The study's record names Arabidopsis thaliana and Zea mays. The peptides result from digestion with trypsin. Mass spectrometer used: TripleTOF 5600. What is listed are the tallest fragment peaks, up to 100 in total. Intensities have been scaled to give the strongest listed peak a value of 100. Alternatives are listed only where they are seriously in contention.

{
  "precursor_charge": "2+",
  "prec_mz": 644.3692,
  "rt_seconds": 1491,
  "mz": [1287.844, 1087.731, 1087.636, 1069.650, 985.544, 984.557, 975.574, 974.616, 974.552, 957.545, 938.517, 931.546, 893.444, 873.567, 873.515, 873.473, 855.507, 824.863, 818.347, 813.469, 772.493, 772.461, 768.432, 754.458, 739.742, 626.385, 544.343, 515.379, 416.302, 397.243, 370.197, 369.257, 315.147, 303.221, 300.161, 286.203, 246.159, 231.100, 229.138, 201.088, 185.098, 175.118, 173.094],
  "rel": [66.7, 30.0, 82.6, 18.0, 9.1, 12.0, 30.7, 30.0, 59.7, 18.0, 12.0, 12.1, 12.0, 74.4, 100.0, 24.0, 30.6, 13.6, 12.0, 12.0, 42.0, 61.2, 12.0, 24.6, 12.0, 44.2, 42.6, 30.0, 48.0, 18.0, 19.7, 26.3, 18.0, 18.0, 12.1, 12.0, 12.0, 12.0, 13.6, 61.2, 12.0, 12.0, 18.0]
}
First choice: AELTTEQVLKR, 0.99
Monoisotopic mass: 1286.7194 Da | Measured neutral mass: 1286.724 Da
Annotation:
a2+: 173.094
y1+: 175.118
b2+: 201.088
internal TE: 231.100
y2+: 303.221
y3+: 416.302
y4+: 515.379
y9++: 544.343
y5-NH3+: 626.385
y6-H2O+: 754.458
y6+: 772.461
y7-H2O+: 855.507
y7+: 873.515
y8-NH3+: 957.545
y8+: 974.552
b9+: 985.544
y9-H2O+: 1069.650
y9+: 1087.636